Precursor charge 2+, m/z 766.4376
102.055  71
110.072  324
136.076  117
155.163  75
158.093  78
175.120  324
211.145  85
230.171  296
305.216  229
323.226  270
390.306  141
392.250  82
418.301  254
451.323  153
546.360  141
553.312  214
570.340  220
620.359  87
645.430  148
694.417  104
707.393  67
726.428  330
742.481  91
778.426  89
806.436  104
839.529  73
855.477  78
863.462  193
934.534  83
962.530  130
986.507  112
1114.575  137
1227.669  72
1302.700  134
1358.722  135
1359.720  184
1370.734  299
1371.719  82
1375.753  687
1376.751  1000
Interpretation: [+304.2071]-LQMEGVPLGQR - 99%
Mods: a TMTpro tag on the N-terminus
Mass error: +6.1 ppm
Matched intensity: 38%
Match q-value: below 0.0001
Taxon: Mus musculus
Precursor neutral mass: 1530.861 Da
Explained peaks:
- imm(E), 102.055
- y1-17, 158.093
- y1, 175.120
- intact tag, 305.216
- a1, 390.306
- b1, 418.301
- b2, 546.360
- y5-17, 553.312
- y5, 570.340
- y7, 726.428
- b4, 806.436
- y8, 855.477
- b5, 863.462
- a6, 934.534
- b6, 962.530
- y9, 986.507
- y10, 1114.575
Further peaks fit a co-eluting peptide: [+304.2071]-IFEPPPPK[+304.2071] (2+, m/z 766.98): y1 451.323, y3 645.430, b3 694.417, y4 742.481, y5 839.529

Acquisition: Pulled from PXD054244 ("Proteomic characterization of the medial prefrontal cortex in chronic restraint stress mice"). The sample was obtained from Mus musculus. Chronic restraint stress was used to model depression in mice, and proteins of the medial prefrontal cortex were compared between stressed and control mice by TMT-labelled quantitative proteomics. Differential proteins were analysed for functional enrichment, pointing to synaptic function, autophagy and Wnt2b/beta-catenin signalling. Conditions of this sample: material: medial prefrontal cortex. Digestion enzyme: trypsin. Instrument for these spectra: Orbitrap Fusion Lumos.